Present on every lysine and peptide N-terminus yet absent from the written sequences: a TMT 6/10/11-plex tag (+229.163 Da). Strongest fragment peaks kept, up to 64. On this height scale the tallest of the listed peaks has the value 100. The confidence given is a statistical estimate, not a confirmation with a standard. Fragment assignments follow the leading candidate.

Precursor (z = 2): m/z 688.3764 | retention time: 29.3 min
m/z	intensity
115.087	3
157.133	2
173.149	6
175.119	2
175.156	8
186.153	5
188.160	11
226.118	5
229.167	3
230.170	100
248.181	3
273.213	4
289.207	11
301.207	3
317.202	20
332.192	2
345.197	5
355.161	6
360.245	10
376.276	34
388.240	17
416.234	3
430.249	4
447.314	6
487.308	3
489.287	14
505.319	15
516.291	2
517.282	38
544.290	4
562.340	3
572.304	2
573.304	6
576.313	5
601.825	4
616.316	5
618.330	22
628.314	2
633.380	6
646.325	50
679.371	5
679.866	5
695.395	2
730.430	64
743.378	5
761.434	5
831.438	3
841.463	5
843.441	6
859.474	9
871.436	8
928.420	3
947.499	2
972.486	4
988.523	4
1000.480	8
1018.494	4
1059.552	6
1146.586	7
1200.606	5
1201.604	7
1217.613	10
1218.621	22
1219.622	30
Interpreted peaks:
  376.276 y1 +K
  505.319 y2 +E
  633.380 y3 +Q
  730.430 y4 +P
  859.474 y5 +E
  988.523 y6 +E
  1059.552 y7 +A
  317.202 b1 +S
  388.240 b2 +A
  517.282 b3 +E
  646.325 b4 +E
  743.378 b5 +P
  871.436 b6 +Q
  1000.480 b7 +E
  487.308 y2-H2O
  841.463 y5-H2O
  628.314 b4-H2O
  289.207 a1
  360.245 a2
  489.287 a3
  618.330 a4
  843.441 a6
  972.486 a7
  679.371 precursor-H2O^2+
  679.866 precursor-NH3^2+
  226.118 PQ internal
  355.161 EPQ internal
  230.170 whole tag
Proposed sequence: SAEEPQEK
P(correct): 0.99
Modifications: only the fixed ones | Calculated mass: 1374.7397 Da | Precursor mass error: -1.0 ppm | Backbone bonds with an ion: 7 of 7 | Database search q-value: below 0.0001 | Source protein: Nuclear autoantigenic sperm protein (NASP, P49321) | Position in protein: 191-198 | Order not fixed by the main ion series: none

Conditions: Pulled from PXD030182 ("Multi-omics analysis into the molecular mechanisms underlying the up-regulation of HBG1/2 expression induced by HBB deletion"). The sample analysed here came from Homo sapiens. Conditions of this sample: strain: HUDEP2; material: cells; mixed conditions: wild type and HBB knockout. Digestion enzyme: trypsin. The measurements used LTQ Orbitrap as the mass spectrometer and HCD for fragmentation.